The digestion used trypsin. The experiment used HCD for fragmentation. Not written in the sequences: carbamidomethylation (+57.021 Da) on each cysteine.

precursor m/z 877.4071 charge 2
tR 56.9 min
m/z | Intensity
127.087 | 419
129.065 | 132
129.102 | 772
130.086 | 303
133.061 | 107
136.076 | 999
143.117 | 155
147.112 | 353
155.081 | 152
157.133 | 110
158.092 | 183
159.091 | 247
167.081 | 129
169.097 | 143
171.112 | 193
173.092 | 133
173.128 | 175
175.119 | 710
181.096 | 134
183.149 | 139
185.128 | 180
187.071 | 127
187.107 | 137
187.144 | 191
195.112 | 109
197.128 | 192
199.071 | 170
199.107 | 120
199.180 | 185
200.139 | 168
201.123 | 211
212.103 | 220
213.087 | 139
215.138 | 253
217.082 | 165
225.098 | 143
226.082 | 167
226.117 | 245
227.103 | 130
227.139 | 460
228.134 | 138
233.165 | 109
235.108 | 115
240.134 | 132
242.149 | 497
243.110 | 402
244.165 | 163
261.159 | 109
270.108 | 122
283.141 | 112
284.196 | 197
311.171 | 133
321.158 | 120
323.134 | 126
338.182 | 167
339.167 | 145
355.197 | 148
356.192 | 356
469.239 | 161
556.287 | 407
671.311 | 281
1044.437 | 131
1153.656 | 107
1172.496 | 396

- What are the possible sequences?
  (ac)-ALQNIGAGNSDDAFYR (confidence 0.99)

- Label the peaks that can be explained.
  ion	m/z
y1	175.119
y2	338.182
y4	556.287
y5	671.311
y9	1044.437
y11	1172.496
b2	227.139
b3	355.197
b4	469.239
y1-17	158.092
y2-17	321.158
int(IGA)	242.149
int(AGN)	243.110
int(LQN)	356.192
immonium Y	136.076

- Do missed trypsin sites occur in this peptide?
  No, none.

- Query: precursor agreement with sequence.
  m/z (calc) = 877.4106; error = -4.0 ppm.